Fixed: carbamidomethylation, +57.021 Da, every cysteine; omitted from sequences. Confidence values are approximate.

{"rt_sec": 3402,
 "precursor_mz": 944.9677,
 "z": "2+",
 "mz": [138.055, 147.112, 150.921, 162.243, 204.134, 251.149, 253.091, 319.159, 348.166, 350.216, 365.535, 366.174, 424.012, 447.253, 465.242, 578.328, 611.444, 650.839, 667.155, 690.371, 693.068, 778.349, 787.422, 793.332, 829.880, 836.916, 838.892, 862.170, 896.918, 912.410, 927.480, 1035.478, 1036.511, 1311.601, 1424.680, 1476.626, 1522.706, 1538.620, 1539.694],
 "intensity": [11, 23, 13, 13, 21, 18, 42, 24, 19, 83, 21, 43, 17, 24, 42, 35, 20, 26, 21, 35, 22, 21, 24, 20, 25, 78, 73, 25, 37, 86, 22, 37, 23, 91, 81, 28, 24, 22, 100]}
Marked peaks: 147.112 (y(1) +K), 204.134 (y(2) +G), 319.159 (y(3) +D), 447.253 (y(4) +K), 690.371 (y(6) +KD), 1035.478 (y(9) +TED), 1311.601 (y(11) +FE), 1424.680 (y(12) +L), 1539.694 (y(13) +D), 838.892 (y(14)^2 +H), 350.216 (b(3) +VLH), 465.242 (b(4) +D), 578.328 (b(5) +L), 1522.706 (y(13)-NH3), 829.880 (y(14)-H2O^2), 251.149 (int(LH)), 253.091 (int(HD)), 366.174 (int(LHD))
ID: VLHDLFETEDKDKDGK
Estimated probability: 0.99
Modifications: none; Molecular formula: C82H129N21O30; Mass error: -0.3 ppm; Share of listed intensity explained: 59%; Protein match: peptidylprolyl isomerase (MEDL_39664, A0A8S3T477); Protein's organism: Mytilus edulis; Precursor neutral mass: 1887.921 Da; Order not shown by the fragments: V1-L2, F6-E7, T8-D10, K11-D12

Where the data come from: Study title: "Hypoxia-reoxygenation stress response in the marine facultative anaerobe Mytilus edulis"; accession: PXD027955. The sample under study is from Mytilus edulis. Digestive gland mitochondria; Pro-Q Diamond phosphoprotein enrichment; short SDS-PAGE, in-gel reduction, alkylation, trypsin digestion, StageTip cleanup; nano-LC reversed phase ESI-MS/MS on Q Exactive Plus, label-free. Sample details: material: digestive gland mitochondria; extract: phosphoprotein enrichment; treatment: normoxic control. Peptides were produced with trypsin as the protease.